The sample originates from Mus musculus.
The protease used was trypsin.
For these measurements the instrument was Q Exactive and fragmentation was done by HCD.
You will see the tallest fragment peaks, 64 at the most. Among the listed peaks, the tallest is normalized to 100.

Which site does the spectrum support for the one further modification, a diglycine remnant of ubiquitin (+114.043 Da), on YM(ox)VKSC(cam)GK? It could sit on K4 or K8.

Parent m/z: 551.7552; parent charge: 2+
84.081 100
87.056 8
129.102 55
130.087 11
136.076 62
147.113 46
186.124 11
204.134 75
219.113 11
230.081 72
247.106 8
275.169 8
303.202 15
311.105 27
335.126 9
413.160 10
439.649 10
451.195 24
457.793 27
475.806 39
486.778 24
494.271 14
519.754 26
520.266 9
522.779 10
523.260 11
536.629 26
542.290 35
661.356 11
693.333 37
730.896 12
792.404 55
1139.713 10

Modification at K4 explains y(1) at 147.113, y(2) at 204.134 and y(4) at 451.195; modification at K8 does not. The site is K4, and the peptide is written YM(ox)VK(gg)SC(cam)GK.

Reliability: 99%
Fragment annotation: [(84.081, "imm K-NH3"), (129.102, "y(1)-H2O"), (130.087, "y(1)-NH3"), (136.076, "imm Y"), (147.113, "y(1)"), (186.124, "y(2)-H2O"), (204.134, "y(2)"), (247.106, "b(2)-CH4SO"), (311.105, "b(2)"), (451.195, "y(4)"), (519.754, "parent-CH4SO^2"), (693.333, "y(5)"), (792.404, "y(6)")]